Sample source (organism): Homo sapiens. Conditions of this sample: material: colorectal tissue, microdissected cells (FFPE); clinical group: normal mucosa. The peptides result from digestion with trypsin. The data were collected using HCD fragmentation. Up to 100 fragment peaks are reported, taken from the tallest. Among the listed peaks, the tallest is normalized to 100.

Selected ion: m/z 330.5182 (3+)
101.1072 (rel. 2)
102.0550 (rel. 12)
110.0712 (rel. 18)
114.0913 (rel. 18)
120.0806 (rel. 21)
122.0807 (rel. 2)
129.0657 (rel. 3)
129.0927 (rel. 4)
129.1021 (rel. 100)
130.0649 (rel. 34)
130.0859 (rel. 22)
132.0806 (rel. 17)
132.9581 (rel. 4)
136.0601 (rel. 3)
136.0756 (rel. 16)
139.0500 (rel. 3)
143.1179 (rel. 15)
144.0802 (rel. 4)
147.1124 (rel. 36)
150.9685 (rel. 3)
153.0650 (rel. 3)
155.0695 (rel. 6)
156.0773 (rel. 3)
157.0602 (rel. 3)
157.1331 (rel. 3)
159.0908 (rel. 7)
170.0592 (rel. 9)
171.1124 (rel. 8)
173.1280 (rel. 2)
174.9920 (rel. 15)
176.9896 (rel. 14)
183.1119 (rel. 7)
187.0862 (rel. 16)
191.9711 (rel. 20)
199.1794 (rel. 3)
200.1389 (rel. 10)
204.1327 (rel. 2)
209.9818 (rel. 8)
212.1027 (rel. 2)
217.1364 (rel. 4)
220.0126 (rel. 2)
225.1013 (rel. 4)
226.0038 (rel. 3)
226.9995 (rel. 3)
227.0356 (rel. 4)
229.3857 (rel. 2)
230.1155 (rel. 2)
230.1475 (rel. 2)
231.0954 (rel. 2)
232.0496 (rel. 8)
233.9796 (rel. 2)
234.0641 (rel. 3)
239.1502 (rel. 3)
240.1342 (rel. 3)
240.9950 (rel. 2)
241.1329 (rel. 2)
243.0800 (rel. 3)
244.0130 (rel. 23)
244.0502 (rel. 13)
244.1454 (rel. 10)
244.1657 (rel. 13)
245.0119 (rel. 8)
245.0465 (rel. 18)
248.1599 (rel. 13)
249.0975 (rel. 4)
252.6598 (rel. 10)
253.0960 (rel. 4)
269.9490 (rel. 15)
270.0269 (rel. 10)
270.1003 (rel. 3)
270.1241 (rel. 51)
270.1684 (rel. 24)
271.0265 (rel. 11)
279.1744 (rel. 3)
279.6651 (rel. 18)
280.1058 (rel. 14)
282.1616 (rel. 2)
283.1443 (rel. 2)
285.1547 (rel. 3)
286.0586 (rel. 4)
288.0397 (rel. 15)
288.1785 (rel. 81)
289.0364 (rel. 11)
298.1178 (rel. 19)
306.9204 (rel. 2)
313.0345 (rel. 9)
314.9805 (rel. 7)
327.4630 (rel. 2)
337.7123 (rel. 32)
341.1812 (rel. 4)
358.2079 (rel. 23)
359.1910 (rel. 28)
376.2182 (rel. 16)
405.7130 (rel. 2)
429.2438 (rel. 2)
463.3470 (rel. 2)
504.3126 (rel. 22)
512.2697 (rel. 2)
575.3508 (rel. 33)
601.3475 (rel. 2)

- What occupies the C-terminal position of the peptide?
  Lysine (K).

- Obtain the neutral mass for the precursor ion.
  Taking the proton mass 1.00728 off the m/z and then multiplying by 3 gives 988.533 Da.

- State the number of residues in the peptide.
  Its length is 8 residues.

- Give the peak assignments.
  147.1124 is y1 +K, 248.1599 is y2 +T, 376.2182 is y3 +Q, 504.3126 is y4 +K, 252.6598 is y4(2+), 575.3508 is y5 +A, 288.1785 is y5(2+), 337.7123 is y6(2+) +V, 129.1021 is y1-18, 130.0859 is y1-17, 230.1475 is y2-18, 358.2079 is y3-18, 359.1910 is y3-17, 244.1454 is y4-17(2+), 279.1744 is y5-18(2+), 279.6651 is y5-17(2+), 298.1178 is b2-18, 102.0550 is a1, 429.2438 is internal AKQT, 101.1072 is imm(K), 159.0908 is imm(W)

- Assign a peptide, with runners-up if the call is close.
  1) EWVAKQTK [99%]

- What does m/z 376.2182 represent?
  The signal at m/z 376.2182 corresponds to y3, namely the last 3 residues (QTK), charge 1+.